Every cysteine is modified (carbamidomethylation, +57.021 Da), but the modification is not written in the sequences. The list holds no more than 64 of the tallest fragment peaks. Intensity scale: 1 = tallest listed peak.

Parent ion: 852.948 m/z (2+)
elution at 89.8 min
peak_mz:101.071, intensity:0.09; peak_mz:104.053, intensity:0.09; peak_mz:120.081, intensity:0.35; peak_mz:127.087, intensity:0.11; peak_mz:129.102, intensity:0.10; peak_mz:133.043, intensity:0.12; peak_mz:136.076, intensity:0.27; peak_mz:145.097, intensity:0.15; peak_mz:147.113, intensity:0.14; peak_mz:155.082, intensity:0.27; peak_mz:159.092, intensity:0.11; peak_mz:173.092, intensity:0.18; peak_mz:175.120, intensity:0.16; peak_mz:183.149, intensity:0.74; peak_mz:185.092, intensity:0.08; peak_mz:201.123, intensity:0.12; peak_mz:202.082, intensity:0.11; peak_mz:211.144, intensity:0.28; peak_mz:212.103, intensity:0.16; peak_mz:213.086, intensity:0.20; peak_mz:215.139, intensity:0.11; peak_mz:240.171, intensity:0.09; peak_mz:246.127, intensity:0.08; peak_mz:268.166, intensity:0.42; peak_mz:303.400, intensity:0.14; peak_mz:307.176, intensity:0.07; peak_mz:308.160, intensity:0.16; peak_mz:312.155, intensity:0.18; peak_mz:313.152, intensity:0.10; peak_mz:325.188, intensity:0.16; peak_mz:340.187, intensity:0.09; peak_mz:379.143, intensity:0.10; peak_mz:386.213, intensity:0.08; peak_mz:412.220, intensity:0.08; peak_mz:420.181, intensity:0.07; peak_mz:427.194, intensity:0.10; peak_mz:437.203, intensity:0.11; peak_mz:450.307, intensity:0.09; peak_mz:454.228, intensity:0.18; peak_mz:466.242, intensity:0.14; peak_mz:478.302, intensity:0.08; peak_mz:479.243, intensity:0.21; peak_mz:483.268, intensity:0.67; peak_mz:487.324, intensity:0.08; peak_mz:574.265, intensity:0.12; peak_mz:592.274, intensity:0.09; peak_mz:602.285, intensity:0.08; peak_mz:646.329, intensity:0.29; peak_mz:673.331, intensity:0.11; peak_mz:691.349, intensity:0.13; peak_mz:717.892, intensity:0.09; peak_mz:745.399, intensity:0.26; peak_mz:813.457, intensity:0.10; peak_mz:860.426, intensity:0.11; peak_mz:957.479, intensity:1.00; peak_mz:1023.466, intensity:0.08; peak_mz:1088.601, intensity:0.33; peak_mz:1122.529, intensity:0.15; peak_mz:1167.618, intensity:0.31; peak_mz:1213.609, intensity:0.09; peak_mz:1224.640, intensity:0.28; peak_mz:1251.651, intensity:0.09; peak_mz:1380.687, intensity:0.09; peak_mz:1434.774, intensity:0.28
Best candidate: NPLEYPDFLEVQLK
Match confidence: 90%
Other contenders: none in contention
Theoretical neutral mass: 1703.8770 Da | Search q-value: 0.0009 | Measured neutral mass: 1703.881 Da | Residues whose order the peaks leave open: N1-P2, P6-E10, V11-L13
Explained peaks:
peak_mz:101.071, intensity:0.09, annotation:imm. Q; peak_mz:104.053, intensity:0.09, annotation:none; peak_mz:120.081, intensity:0.35, annotation:imm. F; peak_mz:127.087, intensity:0.11, annotation:none; peak_mz:129.102, intensity:0.10, annotation:y1-H2O; peak_mz:133.043, intensity:0.12, annotation:none; peak_mz:136.076, intensity:0.27, annotation:imm. Y; peak_mz:145.097, intensity:0.15, annotation:none; peak_mz:147.113, intensity:0.14, annotation:y1; peak_mz:155.082, intensity:0.27, annotation:none; peak_mz:159.092, intensity:0.11, annotation:none; peak_mz:173.092, intensity:0.18, annotation:none; peak_mz:175.120, intensity:0.16, annotation:none; peak_mz:183.149, intensity:0.74, annotation:none; peak_mz:185.092, intensity:0.08, annotation:none; peak_mz:201.123, intensity:0.12, annotation:none; peak_mz:202.082, intensity:0.11, annotation:none; peak_mz:211.144, intensity:0.28, annotation:none; peak_mz:212.103, intensity:0.16, annotation:b2; peak_mz:213.086, intensity:0.20, annotation:none; peak_mz:215.139, intensity:0.11, annotation:none; peak_mz:240.171, intensity:0.09, annotation:none; peak_mz:246.127, intensity:0.08, annotation:none; peak_mz:268.166, intensity:0.42, annotation:none; peak_mz:303.400, intensity:0.14, annotation:none; peak_mz:307.176, intensity:0.07, annotation:b3-H2O; peak_mz:308.160, intensity:0.16, annotation:b3-NH3; peak_mz:312.155, intensity:0.18, annotation:none; peak_mz:313.152, intensity:0.10, annotation:none; peak_mz:325.188, intensity:0.16, annotation:b3; peak_mz:340.187, intensity:0.09, annotation:none; peak_mz:379.143, intensity:0.10, annotation:none; peak_mz:386.213, intensity:0.08, annotation:none; peak_mz:412.220, intensity:0.08, annotation:none; peak_mz:420.181, intensity:0.07, annotation:none; peak_mz:427.194, intensity:0.10, annotation:none; peak_mz:437.203, intensity:0.11, annotation:b4-NH3; peak_mz:450.307, intensity:0.09, annotation:none; peak_mz:454.228, intensity:0.18, annotation:b4; peak_mz:466.242, intensity:0.14, annotation:none; peak_mz:478.302, intensity:0.08, annotation:none; peak_mz:479.243, intensity:0.21, annotation:none; peak_mz:483.268, intensity:0.67, annotation:none; peak_mz:487.324, intensity:0.08, annotation:y4; peak_mz:574.265, intensity:0.12, annotation:none; peak_mz:592.274, intensity:0.09, annotation:none; peak_mz:602.285, intensity:0.08, annotation:none; peak_mz:646.329, intensity:0.29, annotation:none; peak_mz:673.331, intensity:0.11, annotation:none; peak_mz:691.349, intensity:0.13, annotation:none; peak_mz:717.892, intensity:0.09, annotation:none; peak_mz:745.399, intensity:0.26, annotation:none; peak_mz:813.457, intensity:0.10, annotation:none; peak_mz:860.426, intensity:0.11, annotation:none; peak_mz:957.479, intensity:1.00, annotation:none; peak_mz:1023.466, intensity:0.08, annotation:none; peak_mz:1088.601, intensity:0.33, annotation:y9; peak_mz:1122.529, intensity:0.15, annotation:none; peak_mz:1167.618, intensity:0.31, annotation:none; peak_mz:1213.609, intensity:0.09, annotation:none; peak_mz:1224.640, intensity:0.28, annotation:none; peak_mz:1251.651, intensity:0.09, annotation:y10; peak_mz:1380.687, intensity:0.09, annotation:y11; peak_mz:1434.774, intensity:0.28, annotation:none
Further peaks fit a co-eluting peptide: TASGGAFVMSNVPIGPLPDVYPPNR, charge 3, m/z 852.77; its peaks: 173.092 = b2, 175.120 = y1, 386.213 = y3, 483.268 = y4, 592.274 = b7, 646.329 = y5, 745.399 = y6, 860.426 = y7, 957.479 = y8, 1122.529 = b12, 1167.618 = y10, 1224.640 = y11, 1434.774 = y13

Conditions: Proteins were cut into peptides with trypsin. Fragmentation type: HCD.